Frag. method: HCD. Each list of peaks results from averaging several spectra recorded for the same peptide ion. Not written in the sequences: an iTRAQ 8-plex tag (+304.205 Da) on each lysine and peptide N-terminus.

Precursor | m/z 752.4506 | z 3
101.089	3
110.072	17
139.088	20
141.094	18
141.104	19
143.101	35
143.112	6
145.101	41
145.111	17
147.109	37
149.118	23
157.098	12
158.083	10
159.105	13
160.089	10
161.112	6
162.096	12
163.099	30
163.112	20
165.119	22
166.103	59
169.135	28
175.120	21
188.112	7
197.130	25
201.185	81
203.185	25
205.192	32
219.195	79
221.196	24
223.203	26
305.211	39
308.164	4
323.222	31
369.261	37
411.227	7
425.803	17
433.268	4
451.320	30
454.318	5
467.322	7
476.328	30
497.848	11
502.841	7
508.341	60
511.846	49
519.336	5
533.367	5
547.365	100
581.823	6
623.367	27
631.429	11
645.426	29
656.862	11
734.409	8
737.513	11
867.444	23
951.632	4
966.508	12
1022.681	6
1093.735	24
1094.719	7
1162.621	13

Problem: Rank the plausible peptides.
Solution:
1. KITAAPVVDEN(deam)GK (confidence 0.99)

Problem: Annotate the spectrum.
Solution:
451.320  y(1) +K
508.341  y(2) +G
623.367  y(3) +N(deam)
867.444  y(5) +DE
966.508  y(6) +V
1162.621  y(8) +PV
581.823  y(8)²⁺
737.513  b(1) +K
369.261  b(1)²⁺
425.803  b(2)²⁺ +I
476.328  b(3)²⁺ +T
1022.681  b(4) +A
511.846  b(4)²⁺
1093.735  b(5) +A
547.365  b(5)²⁺
645.426  b(7)²⁺ +PV
734.409  y(4)-H2O
467.322  b(3)-H2O²⁺
502.841  b(4)-H2O²⁺
411.227  int(PVVD)
305.211  whole tag